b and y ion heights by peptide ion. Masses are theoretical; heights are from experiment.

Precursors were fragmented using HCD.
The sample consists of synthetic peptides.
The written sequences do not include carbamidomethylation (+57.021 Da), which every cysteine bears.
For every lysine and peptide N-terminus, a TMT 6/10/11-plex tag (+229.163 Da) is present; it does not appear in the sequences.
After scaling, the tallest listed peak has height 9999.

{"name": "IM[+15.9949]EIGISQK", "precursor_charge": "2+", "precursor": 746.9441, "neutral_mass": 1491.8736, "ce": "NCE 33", "mz": [343.254,376.276,490.290,504.334,591.366,619.332,704.450,732.416,761.472,789.438,874.556,902.522,989.554,1003.599,1117.612,1150.634], "relInt": [9999,5200,1300,1999,6801,3100,1999,2800,8197,1100,3601,1400,700,1500,500,1200], "ann": ["b1","y1","b2","y2","y3","b3","y4","b4","y5","b5","y6","b6","b7","y7","b8","y8"]}

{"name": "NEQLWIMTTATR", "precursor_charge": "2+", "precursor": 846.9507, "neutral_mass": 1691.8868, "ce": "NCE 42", "mz": [175.119,276.167,344.213,347.204,448.251,473.256,549.299,601.314,680.340,714.398,793.424,900.478,979.503,1013.562,1092.587,1144.602,1220.646,1349.688], "relInt": [6899,1100,4899,1100,1300,6000,1000,9999,1500,9198,1200,5000,1899,1400,700,300,500,300], "ann": ["y1","y2","b1","y3","y4","b2","y5","b3","y6","b4","y7","b5","y8","b6","y9","b7","y10","y11"]}

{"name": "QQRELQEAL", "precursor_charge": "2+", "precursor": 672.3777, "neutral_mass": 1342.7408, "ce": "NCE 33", "mz": [132.102,203.139,332.182,358.229,386.219,442.761,460.240,486.287,506.790,571.312,606.830,642.388,771.431,858.468,884.515,986.527,1012.574,1141.616], "relInt": [700,900,200,900,1000,900,200,300,2300,9999,7997,200,200,200,300,400,400,200], "ann": ["y1","y2","y3","b1","b4++","b5++","y4","b2","b6++","b7++","b8++","b3","b4","y7","b5","y8","b6","b7"]}

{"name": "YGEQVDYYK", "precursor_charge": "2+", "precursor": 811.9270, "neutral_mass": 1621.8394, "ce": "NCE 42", "mz": [376.276,393.234,450.255,539.339,579.298,702.402,707.356,806.425,817.429,916.498,921.452,1044.556,1084.515,1230.620,1247.578], "relInt": [7699,5000,3000,4699,7900,7402,6601,1999,3401,1400,9999,600,1200,700,600], "ann": ["y1","b1","b2","y2","b3","y3","b4","b5","y4","y5","b6","y6","b7","y8","b8"]}

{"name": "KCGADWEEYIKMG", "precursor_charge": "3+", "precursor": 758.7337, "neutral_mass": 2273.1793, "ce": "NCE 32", "mz": [294.218,374.233,402.744,438.262,495.776,564.338,587.428,588.815,653.337,677.422,717.858,799.390,840.485,855.932,969.528,990.544,1098.570,1284.650,1305.666,1434.709,1687.766], "relInt": [200,300,500,400,9999,2500,300,1000,2500,1400,3701,1800,1500,1000,1000,600,600,1300,200,300,100], "ann": ["b1++","b2++","b3++","b4++","b5++","y3","b1","b6++","b7++","y4","b8++","b9++","y5","b10++","y6","b5","y7","y8","b7","b8","y12"]}

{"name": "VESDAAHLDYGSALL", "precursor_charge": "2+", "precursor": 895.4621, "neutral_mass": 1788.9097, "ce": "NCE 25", "mz": [245.186,329.239,458.281,470.240,526.782,584.296,623.340,660.340,665.827,694.338,731.377,737.854,738.367,773.373,802.414,829.915,851.451,939.473,988.510,1052.557,1130.584,1167.584,1330.648], "relInt": [247,247,247,2469,1852,5678,617,987,4196,4321,494,5307,2715,9999,1975,9257,247,1482,370,741,123,864,247], "ann": ["y2","b1","b2","b7++","b8++","b9++","y6","b4","b10++","b11++","b5","b12++","y7","b13++","b6","b14++","y8","b7","y9","b8","y11","b9","b10"]}

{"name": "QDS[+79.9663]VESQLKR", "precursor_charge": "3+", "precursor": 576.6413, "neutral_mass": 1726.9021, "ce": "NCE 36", "mz": [175.119,266.692,323.234,358.229,387.263,430.779,473.256,495.301,544.835,628.334,645.461,777.402,860.552,989.594], "relInt": [9999,400,300,2500,800,8197,4699,1000,2400,600,300,300,500,400], "ann": ["y1","y2++","y3++","b1","y4++","y5++","b2","y6++","y7++","y8++","y3","b9++","y5","y6"]}

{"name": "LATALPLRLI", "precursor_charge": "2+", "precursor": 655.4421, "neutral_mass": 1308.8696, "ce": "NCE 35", "mz": [132.102,245.186,343.254,401.287,414.291,514.371,515.339,533.353,586.376,589.895,611.424,699.460,724.508,795.545,896.593,967.630], "relInt": [200,1200,9999,500,3999,300,2199,2500,5497,200,2199,7597,600,700,1000,1500], "ann": ["y1","y2","b1","y3","b2","y4","b3","b8++","b4","b9++","y5","b5","y6","y7","y8","y9"]}

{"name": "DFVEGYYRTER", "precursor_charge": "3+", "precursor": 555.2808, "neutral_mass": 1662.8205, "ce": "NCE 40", "mz": [175.119,281.159,304.162,345.197,362.690,405.209,444.222,472.733,492.266,537.254,561.310,586.788,591.334,630.317,660.323,720.377,724.374,745.362,777.398,940.461,944.458,1073.501,1103.525], "relInt": [7699,200,800,6601,500,2500,300,5497,9999,500,100,600,4899,400,3000,1999,200,700,2800,500,300,300,100], "ann": ["y1","y4++","y2","b1","y5++","y3","y6++","y7++","b2","y8++","y4","y9++","b3","b8++","y10++","b4","y5","b10++","b5","b6","y7","y8","b7"]}

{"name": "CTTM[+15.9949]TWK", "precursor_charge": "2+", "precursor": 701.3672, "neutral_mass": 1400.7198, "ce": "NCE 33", "mz": [376.276,390.201,491.249,562.355,592.296,663.403,739.332,810.438,840.379,911.486,1012.534,1026.459], "relInt": [9999,9599,3798,7201,3899,4799,1400,800,1300,1000,1200,900], "ann": ["y1","b1","b2","y2","b3","y3","b4","y4","b5","y5","y6","b6"]}

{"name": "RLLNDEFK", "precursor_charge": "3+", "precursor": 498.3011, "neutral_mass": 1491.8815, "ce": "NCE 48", "mz": [193.639,250.181,262.176,306.723,363.745,376.276,386.271,421.258,485.780,499.355,523.344,612.439,652.387,726.482,767.414,841.509,881.457,970.552,1107.625], "relInt": [4899,500,300,300,1700,9999,3000,7099,700,600,4599,500,1200,900,400,1899,300,300,200], "ann": ["b1++","b2++","y2++","b3++","b4++","y1","b1","b5++","b6++","b2","y2","b3","y3","b4","y4","b5","y5","b6","y7"]}

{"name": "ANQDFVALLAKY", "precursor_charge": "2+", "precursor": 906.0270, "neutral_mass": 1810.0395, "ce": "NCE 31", "mz": [301.207,415.250,539.339,543.309,610.376,658.336,723.460,805.404,815.490,836.544,904.473,907.581,975.510,1006.650,1088.594,1153.718,1201.678,1268.745,1272.715,1396.804,1510.847], "relInt": [4399,1700,3701,1999,5297,9999,3798,4599,8798,2199,3601,6000,3701,1600,3100,4199,2800,1100,1400,800,1000], "ann": ["b1","b2","y2","b3","y3","b4","y4","b5","b11++","y5","b6","y6","b7","y7","b8","y8","b9","y9","b10","y10","y11"]}